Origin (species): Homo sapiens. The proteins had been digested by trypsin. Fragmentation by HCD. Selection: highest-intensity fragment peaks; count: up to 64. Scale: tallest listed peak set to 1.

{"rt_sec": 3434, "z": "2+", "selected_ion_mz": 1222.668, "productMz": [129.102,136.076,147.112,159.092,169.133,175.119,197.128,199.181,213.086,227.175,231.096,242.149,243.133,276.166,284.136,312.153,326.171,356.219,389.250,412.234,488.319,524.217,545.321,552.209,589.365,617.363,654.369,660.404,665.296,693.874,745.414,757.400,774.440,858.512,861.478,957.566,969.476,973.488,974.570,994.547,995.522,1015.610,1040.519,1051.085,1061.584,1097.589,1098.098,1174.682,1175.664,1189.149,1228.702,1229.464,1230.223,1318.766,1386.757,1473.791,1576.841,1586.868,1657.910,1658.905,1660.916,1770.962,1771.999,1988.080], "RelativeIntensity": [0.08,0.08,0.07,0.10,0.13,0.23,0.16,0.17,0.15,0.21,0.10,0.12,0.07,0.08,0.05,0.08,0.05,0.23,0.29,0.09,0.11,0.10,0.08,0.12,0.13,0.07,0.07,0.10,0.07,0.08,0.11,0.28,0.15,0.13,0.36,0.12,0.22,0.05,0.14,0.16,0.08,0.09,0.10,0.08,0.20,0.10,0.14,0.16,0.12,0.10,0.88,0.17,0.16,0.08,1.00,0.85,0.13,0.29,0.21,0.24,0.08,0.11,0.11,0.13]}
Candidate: LC[Carbamidomethyl]TWLLALSPDLSLSNATVLTR
Probability correct: 99%
Alternatives: -
Modifications: carbamidomethylation on C2 | Monoisotopic mass: 2443.3145 Da | Cleavages seen: 15 of 21 | Protein match: Fanconi anemia group E protein (FANCE, Q9HB96) | Species: Homo sapiens | Residues the ladder does not order: L1-L6, P10-D11
Annotation: 159.092 immonium W | 175.119 y1 | 199.181 int(LL-CO) | 213.086 int(PD) | 227.175 int(LL) | 276.166 y2 | 326.171 int(PDL) | 389.250 y3 | 488.319 y4 | 589.365 y5 | 660.404 y6 | 774.440 y7 | 861.478 y8 | 974.570 y9 | 1061.584 y10 | 1174.682 y11 | 1386.757 y13 | 1473.791 y14 | 1586.868 y15 | 1657.910 y16 | 1658.905 y16 13C